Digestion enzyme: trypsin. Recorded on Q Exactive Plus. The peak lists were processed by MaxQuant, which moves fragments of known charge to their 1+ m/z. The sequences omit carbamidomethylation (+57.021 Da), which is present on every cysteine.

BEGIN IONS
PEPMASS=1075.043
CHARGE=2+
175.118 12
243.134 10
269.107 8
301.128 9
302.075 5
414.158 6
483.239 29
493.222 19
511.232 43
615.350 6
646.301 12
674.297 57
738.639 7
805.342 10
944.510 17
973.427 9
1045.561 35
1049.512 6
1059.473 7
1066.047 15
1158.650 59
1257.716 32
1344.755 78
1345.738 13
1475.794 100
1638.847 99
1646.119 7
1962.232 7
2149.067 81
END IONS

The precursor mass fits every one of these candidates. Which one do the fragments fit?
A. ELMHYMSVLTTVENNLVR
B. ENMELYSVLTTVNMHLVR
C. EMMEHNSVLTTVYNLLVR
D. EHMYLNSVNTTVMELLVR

Choose A, ELMHYMSVLTTVENNLVR.

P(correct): 99%
Peak assignments: 175.118 (y1), 243.134 (b2), 269.107 (int MH), 301.128 (int HY), 483.239 (a4), 493.222 (b4-H2O), 511.232 (b4), 615.350 (y5), 646.301 (a5), 674.297 (b5), 805.342 (b6), 944.510 (y8), 973.427 (b8-H2O), 1045.561 (y9), 1066.047 (precursor-H2O(2+)), 1158.650 (y10), 1257.716 (y11), 1344.755 (y12), 1475.794 (y13), 1638.847 (y14), 2149.067 (precursor)